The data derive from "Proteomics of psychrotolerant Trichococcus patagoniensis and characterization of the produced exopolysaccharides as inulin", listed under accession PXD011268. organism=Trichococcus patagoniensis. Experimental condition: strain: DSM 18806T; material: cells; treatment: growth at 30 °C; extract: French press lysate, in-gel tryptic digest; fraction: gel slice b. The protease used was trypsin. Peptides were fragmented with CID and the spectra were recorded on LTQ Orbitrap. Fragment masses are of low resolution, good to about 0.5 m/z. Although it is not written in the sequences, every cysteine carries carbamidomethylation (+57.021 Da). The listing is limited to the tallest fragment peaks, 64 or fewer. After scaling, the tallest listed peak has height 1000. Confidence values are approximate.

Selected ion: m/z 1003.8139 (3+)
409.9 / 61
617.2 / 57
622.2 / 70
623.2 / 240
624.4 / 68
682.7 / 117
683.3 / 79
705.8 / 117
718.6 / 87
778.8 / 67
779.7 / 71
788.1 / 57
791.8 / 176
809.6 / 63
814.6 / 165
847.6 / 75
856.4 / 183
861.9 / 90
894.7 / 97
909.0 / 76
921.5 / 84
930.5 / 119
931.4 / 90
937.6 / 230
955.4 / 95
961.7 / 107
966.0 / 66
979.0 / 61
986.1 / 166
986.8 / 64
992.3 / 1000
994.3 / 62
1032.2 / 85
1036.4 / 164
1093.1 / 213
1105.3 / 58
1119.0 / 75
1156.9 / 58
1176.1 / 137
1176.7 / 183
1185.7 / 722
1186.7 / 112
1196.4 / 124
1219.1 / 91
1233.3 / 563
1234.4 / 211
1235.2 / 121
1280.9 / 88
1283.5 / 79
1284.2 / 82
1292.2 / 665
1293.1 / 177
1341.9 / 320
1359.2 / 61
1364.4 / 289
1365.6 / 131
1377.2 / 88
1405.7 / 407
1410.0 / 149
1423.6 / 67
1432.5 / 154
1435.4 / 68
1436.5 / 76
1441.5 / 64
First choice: QAGAVNVGKLNMDEFAMGGSTENSYYKK
Estimated probability: 0.99
Modified residues: none
Chemical formula: C129H201N35O44S2
Calculated monoisotopic mass: 3008.4008 Da
Intensity explained: 54%
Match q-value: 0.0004
Taxon: Trichococcus patagoniensis
Measured neutral mass: 3008.420 Da
Stretches of unproven order: Q1-A2, N6-V7, N11-D13, G18-S20, T21-K28
Fragment ions:
1185.7: y21^2
1292.2: y23^2
1233.3: y11
1405.7: y26^2
1341.9: y24^2
1364.4: y12
623.2: b7-NH3
937.6: y26^3 or b19-NH3^2
1093.1: y19^2
1234.4: y11+i
856.4: y15^2
791.8: y14^2
1036.4: y18^2
1365.6: y12+i
682.7: y12^2
894.7: y24^3
861.9: y23^3
1377.2: y25^2
1032.2: y8
622.2: b7-H2O
624.4: b7-NH3+i
1435.4: y13
778.8: b15-H2O^2
409.9: b5-NH3
1156.9: y20^2
617.2: y11^2